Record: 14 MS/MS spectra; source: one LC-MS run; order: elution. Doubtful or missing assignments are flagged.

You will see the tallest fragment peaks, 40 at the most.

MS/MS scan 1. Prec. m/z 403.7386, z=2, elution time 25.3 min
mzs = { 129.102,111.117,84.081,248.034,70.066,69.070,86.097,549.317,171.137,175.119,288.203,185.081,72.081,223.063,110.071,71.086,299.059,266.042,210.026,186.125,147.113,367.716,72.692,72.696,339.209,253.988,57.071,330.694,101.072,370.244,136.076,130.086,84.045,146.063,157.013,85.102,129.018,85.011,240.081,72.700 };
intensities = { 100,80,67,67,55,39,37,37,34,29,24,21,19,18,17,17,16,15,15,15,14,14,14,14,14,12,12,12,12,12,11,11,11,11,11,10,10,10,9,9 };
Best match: unidentified

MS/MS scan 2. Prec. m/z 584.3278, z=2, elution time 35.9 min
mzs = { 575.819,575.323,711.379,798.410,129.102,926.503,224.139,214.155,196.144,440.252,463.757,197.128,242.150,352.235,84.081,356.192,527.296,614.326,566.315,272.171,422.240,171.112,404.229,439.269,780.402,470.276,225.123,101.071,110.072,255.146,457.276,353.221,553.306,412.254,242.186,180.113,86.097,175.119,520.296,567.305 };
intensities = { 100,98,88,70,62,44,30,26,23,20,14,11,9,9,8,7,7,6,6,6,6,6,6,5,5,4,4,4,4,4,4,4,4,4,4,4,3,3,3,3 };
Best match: QLKSPSGPTPR [99%]
Precursor error: +0.2 ppm; Taxon: Drosophila melanogaster; Order taken from the database: P8-T9
Assignments: 575.819 [parent-NH3²⁺]; 575.323 [parent-H2O²⁺]; 711.379 [y7]; 798.410 [y8]; 926.503 [y9]; 224.139 [b2-H2O]; 214.155 [a2]; 440.252 [b4-NH3]; 463.757 [y9²⁺]; 242.150 [b2]; 352.235 [b3-H2O]; 84.081 [immonium K-NH3]; 356.192 [y7²⁺]; 527.296 [y5]; 614.326 [y6]; 272.171 [y2]; 439.269 [b4-H2O]; 780.402 [y8-H2O]; 470.276 [y4]; 225.123 [b2-NH3]; 101.071 [a1]; 255.146 [y2-NH3]; 457.276 [b4]; 353.221 [b3-NH3]; 242.186 [int. LK]; 86.097 [immonium L/I]; 175.119 [y1]; 520.296 [y10²⁺]

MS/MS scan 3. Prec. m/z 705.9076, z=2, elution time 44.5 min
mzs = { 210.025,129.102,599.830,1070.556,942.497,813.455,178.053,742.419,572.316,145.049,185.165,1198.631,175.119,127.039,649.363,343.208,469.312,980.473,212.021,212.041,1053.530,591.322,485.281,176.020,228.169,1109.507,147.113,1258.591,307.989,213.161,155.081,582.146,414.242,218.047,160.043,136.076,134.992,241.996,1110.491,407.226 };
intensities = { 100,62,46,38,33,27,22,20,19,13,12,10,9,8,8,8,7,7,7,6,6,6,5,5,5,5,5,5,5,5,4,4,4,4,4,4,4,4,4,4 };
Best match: IVKQEAGISAAPAR [99%]
Precursor error: +1.1 ppm; Taxon: Drosophila melanogaster; Order taken from the database: G7-I8, P12-A13
Assignments: 599.830 [y12²⁺]; 1070.556 [y11]; 942.497 [y10]; 813.455 [y9]; 742.419 [y8]; 572.316 [y6]; 185.165 [a2]; 175.119 [y1]; 649.363 [y13²⁺]; 343.208 [y3]; 469.312 [b4]; 1053.530 [y11-NH3]; 485.281 [y5]; 228.169 [int. VK]; 213.161 [b2]; 414.242 [y4]

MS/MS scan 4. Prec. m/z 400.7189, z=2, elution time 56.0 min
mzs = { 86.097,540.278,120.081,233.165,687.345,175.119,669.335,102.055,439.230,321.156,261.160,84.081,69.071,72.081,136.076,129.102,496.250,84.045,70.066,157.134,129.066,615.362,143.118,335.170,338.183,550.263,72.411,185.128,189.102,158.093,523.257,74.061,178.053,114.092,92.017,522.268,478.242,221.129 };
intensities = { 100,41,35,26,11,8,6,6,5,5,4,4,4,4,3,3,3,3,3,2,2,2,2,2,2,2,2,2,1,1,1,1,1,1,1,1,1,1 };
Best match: unidentified

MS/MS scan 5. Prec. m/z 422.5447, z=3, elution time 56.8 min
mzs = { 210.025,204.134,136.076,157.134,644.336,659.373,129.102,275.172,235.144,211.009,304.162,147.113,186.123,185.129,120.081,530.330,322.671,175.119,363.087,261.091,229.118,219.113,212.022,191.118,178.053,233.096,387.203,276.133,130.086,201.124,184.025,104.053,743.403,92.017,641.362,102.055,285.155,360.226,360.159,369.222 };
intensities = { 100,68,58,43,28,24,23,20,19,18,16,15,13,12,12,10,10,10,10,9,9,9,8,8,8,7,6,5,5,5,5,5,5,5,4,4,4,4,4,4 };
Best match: YVEMVPKDER [90%]
Precursor error: +0.1 ppm; Taxon: Drosophila melanogaster; Order taken from the database: Y1-M4, P6-D8
Assignments: 136.076 [immonium Y]; 644.336 [y5]; 235.144 [a2]; 304.162 [y2]; 322.671 [y5²⁺]; 175.119 [y1]; 104.053 [immonium M]; 743.403 [y6]; 102.055 [immonium E]; 360.159 [int. VEM]

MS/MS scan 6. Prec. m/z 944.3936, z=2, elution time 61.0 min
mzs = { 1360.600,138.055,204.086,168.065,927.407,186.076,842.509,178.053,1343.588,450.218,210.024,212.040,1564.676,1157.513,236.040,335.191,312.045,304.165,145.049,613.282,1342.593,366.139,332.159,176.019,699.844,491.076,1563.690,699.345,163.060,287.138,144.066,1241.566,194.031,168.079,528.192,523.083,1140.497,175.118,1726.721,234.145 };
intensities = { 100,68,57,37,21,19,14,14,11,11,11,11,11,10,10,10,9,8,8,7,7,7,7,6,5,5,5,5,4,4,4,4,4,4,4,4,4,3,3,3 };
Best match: not identified

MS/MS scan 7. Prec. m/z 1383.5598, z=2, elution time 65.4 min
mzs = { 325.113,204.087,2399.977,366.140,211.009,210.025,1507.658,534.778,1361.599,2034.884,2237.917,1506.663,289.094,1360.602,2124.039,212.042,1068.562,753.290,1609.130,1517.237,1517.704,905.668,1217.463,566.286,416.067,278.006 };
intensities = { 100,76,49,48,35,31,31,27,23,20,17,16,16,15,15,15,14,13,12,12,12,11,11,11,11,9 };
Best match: no confident match

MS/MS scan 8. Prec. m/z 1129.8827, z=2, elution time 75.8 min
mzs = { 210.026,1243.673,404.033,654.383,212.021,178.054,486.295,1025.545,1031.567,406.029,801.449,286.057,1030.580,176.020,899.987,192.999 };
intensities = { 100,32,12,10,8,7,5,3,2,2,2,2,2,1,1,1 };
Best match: unknown

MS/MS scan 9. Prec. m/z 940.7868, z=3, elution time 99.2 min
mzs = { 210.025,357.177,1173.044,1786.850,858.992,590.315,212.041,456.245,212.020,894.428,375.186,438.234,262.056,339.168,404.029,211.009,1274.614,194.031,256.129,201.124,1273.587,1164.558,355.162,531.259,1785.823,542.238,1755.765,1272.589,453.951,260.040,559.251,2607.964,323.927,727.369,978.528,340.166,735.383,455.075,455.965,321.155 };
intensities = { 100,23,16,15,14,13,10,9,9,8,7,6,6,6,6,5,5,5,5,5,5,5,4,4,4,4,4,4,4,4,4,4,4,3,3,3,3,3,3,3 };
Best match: none found

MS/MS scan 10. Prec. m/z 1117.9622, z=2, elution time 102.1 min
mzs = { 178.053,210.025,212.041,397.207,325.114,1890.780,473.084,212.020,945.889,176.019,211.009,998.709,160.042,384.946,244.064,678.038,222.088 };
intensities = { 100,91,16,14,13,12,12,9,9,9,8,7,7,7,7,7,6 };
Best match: no peptide assigned

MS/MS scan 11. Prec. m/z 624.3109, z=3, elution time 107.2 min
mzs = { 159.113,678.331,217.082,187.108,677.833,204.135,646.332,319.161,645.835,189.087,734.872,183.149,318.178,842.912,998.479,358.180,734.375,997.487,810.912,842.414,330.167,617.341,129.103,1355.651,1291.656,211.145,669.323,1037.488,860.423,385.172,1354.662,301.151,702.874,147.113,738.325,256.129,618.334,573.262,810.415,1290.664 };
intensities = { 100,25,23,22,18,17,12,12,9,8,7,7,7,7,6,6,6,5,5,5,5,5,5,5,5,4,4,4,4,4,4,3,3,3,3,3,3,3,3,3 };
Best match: SVSELPIM[+15.9949]HQDWLNGK selected as M+1 [90%]
Order taken from the database: S1-V2, S3-E4, P6-M8, Q10-D11, W12-L13
Assignments: 159.113 [a2]; 678.331 [y11²⁺ isotope]; 217.082 [int. SE]; 187.108 [b2]; 677.833 [y11²⁺]; 204.135 [y2]; 646.332 [y11-CH4SO²⁺ isotope]; 645.835 [y11-CH4SO²⁺]; 189.087 [int. SE-CO]; 734.872 [y12²⁺ isotope]; 183.149 [int. LP-CO]; 318.178 [y3]; 842.912 [y14²⁺ isotope]; 358.180 [int. PIM[+15.9949]]; 734.375 [y12²⁺]; 997.487 [y8]; 810.912 [y14-CH4SO²⁺ isotope]; 842.414 [y14²⁺]; 330.167 [int. SEL]; 617.341 [y5]; 129.103 [y1-H2O]; 1291.656 [y11-CH4SO isotope]; 211.145 [int. LP]; 669.323 [y11-NH3²⁺]; 860.423 [y7]; 385.172 [b4-H2O]; 1354.662 [y11]; 301.151 [y3-NH3]; 147.113 [y1]; 738.325 [int. PIM[+15.9949]HQD]; 256.129 [b3-H2O]; 810.415 [y14-CH4SO²⁺]; 1290.664 [y11-CH4SO]

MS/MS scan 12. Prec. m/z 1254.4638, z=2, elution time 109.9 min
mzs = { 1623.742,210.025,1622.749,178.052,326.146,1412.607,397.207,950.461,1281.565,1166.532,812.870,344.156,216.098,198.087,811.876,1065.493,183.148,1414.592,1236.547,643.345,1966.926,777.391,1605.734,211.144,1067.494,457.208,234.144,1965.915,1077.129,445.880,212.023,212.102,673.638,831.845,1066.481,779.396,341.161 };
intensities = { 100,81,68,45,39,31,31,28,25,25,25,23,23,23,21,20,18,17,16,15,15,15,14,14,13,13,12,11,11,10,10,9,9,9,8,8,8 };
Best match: unassigned

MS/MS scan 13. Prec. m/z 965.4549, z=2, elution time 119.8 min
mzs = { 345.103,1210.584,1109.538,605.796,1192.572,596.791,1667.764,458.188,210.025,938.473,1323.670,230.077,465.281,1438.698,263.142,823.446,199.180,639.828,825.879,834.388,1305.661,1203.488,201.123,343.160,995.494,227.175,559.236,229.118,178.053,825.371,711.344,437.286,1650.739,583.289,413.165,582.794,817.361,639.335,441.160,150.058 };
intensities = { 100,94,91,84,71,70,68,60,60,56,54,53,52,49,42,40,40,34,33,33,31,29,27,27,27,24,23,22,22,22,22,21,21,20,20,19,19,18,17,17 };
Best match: unidentified

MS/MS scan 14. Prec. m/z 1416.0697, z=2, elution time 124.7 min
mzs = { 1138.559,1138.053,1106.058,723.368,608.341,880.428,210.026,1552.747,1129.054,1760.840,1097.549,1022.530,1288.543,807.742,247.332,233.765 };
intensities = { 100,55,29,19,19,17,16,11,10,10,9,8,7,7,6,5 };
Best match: not identified

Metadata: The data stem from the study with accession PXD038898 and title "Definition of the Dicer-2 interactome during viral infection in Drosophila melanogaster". The sample analysed here came from Drosophila melanogaster. Whole flies lysed, anti-GFP immunoprecipitation (uMACS), methanol/ammonium acetate precipitation, reduction-alkylation, trypsin digestion; nanoLC C18 reversed-phase, Q Exactive Plus, positive mode DDA, HCD; spectral counting. The sample: material: whole adult flies; extract: anti-GFP immunoprecipitate. The protease here was trypsin.